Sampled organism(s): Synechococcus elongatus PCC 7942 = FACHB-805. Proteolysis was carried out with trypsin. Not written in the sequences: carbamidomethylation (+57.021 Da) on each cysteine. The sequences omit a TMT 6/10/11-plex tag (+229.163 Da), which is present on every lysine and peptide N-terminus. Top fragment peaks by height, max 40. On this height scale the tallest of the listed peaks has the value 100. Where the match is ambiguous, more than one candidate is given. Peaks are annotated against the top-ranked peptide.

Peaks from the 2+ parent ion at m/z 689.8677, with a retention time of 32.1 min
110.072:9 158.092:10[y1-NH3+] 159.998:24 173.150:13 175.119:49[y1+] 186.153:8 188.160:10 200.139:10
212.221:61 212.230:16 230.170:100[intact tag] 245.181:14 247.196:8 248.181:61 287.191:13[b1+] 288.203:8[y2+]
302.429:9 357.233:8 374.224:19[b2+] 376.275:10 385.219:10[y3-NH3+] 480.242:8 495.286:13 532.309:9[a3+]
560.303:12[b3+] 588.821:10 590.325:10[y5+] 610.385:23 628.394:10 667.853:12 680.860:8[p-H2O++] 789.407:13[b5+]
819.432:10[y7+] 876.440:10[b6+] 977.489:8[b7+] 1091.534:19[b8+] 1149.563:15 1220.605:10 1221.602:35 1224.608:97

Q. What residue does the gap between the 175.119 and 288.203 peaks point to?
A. Difference 113.084, in line with leucine or isoleucine (L/I) (residue mass 113.084).

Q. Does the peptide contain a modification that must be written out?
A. Negative.

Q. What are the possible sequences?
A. GSWQTSTNIR
Chance of being right: 99%

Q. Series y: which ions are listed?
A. y1, y2, y5 and y7.